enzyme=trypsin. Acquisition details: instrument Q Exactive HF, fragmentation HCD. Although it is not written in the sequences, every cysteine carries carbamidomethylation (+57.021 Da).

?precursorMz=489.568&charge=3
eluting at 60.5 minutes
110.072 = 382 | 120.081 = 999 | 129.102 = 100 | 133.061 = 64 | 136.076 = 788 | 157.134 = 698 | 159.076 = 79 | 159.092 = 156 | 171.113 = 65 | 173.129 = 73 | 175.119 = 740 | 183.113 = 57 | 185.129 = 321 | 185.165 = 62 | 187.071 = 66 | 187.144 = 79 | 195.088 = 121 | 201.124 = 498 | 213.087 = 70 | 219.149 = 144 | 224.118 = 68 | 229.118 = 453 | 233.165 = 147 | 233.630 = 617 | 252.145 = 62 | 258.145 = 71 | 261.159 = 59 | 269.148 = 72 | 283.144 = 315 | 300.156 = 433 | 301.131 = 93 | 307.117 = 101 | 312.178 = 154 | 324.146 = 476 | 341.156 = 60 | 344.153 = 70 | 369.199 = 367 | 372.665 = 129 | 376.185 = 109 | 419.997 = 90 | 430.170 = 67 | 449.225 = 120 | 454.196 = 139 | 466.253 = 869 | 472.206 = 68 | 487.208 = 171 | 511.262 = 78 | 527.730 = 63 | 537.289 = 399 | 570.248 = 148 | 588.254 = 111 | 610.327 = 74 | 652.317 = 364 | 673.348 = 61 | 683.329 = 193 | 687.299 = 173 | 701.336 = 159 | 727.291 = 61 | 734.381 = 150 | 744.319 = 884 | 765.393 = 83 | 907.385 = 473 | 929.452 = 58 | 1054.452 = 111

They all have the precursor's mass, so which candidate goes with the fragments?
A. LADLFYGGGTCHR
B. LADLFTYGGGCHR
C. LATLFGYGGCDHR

A (LADLFYGGGTCHR). Ion types: b and y; matched: 13 for A, 9 for B and 3 for C.

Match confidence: confident
Assignments: y1+ 175.119 | y2+ 312.178 | y3+ 472.206 | y6+ 687.299 | y6++ 344.153 | y7+ 744.319 | y7++ 372.665 | y8+ 907.385 | y8++ 454.196 | y9+ 1054.452 | y9++ 527.730 | b2+ 185.129 | b3+ 300.156 | y7-NH3+ 727.291 | a2+ 157.134 | internal GT 159.076 | internal AD 187.071 | internal DL-CO 201.124 | internal DL 229.118 | internal LF-CO 233.165 | internal LF 261.159 | internal DLF 376.185 | immonium H 110.072 | immonium F 120.081 | immonium Y 136.076
Further peaks fit a co-eluting peptide: WHYTIIDAPGHR, 3+, precursor 489.25. Ions: b2+ 324.146 | y3+ 369.199 | y4+ 466.253 | b3+ 487.208 | y5+ 537.289 | b4+ 588.254 | y6+ 652.317 | b5+ 701.336 | b7+ 929.452